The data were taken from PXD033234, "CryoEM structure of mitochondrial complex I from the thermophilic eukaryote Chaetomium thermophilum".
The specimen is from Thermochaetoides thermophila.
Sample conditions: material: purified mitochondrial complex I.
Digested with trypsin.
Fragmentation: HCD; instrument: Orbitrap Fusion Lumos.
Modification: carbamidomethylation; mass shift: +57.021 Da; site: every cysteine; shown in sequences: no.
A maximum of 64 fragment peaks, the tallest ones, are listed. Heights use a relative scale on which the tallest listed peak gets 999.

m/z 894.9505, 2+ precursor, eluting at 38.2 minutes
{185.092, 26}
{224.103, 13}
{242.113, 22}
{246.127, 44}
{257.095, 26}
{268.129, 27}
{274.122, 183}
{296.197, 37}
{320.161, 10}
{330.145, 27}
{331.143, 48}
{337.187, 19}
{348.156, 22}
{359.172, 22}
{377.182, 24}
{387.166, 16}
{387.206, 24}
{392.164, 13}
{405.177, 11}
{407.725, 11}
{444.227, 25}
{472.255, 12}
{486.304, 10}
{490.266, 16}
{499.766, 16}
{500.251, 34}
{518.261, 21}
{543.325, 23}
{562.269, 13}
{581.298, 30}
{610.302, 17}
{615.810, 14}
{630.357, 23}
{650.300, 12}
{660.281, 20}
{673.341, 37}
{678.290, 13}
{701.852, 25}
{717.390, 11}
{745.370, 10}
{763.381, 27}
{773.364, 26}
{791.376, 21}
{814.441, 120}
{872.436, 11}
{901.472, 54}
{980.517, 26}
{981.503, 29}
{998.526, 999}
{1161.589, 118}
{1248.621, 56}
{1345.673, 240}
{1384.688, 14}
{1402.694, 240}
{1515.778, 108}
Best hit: LCLGPSYPSPSSGPTLR, 99%
Mods: only the fixed ones
Chemical formula: C78H125N21O25S
Monoisotopic mass: 1787.8876 Da
Bonds covered: 12 of 16
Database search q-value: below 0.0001
Measured neutral mass: 1787.886 Da
Residues whose order the peaks leave open: L1-C2, P14-R17
Ion assignments: 185.092 = int(PS); 224.103 = int(GPS-18); 242.113 = int(GPS); 246.127 = a2; 274.122 = b2; 330.145 = int(PSY-18); 331.143 = int(CLG); 348.156 = int(PSY); 387.206 = b3; 405.177 = int(GPSY); 407.725 = y8^2+; 444.227 = b4; 486.304 = y4; 499.766 = y10^2+; 543.325 = y5; 581.298 = y11^2+; 610.302 = b6-18; 615.810 = y12-18^2+; 630.357 = y6; 673.341 = y13^2+; 701.852 = y14^2+; 717.390 = y7; 763.381 = a7; 773.364 = b7-18; 791.376 = b7; 814.441 = y8; 901.472 = y9; 980.517 = y10-18; 981.503 = y10-17; 998.526 = y10; 1161.589 = y11; 1248.621 = y12; 1345.673 = y13; 1384.688 = y14-18; 1402.694 = y14; 1515.778 = y15